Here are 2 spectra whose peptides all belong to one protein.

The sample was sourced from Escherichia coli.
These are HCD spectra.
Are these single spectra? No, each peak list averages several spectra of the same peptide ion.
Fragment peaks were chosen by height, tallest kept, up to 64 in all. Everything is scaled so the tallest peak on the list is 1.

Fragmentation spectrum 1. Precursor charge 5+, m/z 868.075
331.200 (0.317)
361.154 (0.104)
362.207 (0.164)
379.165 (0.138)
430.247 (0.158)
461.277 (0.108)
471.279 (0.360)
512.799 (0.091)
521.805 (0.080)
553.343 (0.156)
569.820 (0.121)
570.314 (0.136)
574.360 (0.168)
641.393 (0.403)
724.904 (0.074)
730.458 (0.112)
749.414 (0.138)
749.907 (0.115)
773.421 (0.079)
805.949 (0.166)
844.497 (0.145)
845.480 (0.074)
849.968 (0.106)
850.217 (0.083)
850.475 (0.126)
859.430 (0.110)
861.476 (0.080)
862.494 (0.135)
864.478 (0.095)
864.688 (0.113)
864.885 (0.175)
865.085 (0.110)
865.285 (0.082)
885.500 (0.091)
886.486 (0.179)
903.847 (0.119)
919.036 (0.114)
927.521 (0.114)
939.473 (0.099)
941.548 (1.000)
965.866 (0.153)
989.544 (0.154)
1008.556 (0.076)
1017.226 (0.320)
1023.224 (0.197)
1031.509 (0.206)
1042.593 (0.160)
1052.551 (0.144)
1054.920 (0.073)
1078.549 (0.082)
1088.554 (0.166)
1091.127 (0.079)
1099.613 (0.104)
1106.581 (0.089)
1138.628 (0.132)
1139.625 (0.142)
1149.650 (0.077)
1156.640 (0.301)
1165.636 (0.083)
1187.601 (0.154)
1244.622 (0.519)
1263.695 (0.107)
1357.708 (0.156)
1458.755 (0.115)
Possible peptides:
  LEKWQTHLINPHIILSKEPQGFVADATINTPNGVLVASGK - 0.99
Fragment annotation:
362.207 → y4
461.277 → y5
471.279 → y10^2
512.799 → y11-H2O^2
521.805 → y11^2
569.820 → y12-H2O^2
570.314 → y12-NH3^2
574.360 → y6
730.458 → y8
749.414 → b12^2
749.907 → b12^2 iso1
805.949 → b13^2
844.497 → y9
862.494 → b14^2
864.478 → parent-H2O^5
864.688 → parent-H2O^5 iso1
864.885 → parent-H2O^5 iso2
865.085 → parent-H2O^5 iso3
903.847 → b23^3
919.036 → b15^2
927.521 → b24^3
941.548 → y10
965.866 → b25^3
989.544 → b26^3
1023.224 → b27^3
1042.593 → y11
1091.127 → b18^2
1138.628 → y33^3
1149.650 → b9
1156.640 → y12
1263.695 → b10

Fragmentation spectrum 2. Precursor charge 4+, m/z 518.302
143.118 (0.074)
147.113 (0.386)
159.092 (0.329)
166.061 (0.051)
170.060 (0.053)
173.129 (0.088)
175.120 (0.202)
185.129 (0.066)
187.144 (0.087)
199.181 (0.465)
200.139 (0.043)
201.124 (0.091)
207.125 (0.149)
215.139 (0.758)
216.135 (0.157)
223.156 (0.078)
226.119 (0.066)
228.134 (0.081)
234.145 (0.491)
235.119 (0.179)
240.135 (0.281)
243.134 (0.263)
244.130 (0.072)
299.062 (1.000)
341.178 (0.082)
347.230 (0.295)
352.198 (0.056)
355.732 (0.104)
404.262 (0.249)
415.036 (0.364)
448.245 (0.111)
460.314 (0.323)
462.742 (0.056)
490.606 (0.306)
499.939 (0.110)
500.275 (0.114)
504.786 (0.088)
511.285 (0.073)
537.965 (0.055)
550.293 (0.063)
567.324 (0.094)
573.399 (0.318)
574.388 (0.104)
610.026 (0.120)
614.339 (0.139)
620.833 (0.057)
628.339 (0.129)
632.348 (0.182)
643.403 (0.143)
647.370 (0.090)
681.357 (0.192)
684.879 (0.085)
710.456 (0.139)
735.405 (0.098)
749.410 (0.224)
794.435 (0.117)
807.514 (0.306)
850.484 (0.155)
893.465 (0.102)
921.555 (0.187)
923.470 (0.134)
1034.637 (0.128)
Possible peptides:
  LEKWQTHLINPHIILSK - 0.99
Fragment annotation:
147.113 → y1
159.092 → immonium W
173.129 → int LS-CO
200.139 → int IN-CO
201.124 → int LS
207.125 → int PH-CO
215.139 → a2
216.135 → y2-H2O
228.134 → int IN
234.145 → y2
235.119 → int PH
243.134 → b2
347.230 → y3
352.198 → int THL
355.732 → y6^2
404.262 → y7^2
460.314 → y4
499.939 → b12^3
500.275 → b12^3 iso1
567.324 → y14^3
573.399 → y5
610.026 → y15^3
632.348 → b10^2
710.456 → y6
749.410 → b12^2
807.514 → y7
850.484 → y14^2
921.555 → y8
923.470 → b7
1034.637 → y9

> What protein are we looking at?
Ribosome-associated inhibitor A (raiA, P0AD49).

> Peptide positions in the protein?
LEKWQTHLINPHIILSK (27-43), LEKWQTHLINPHIILSKEPQGFVADATINTPNGVLVASGK (27-66).

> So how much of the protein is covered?
Covered residues: 40/113 (35%).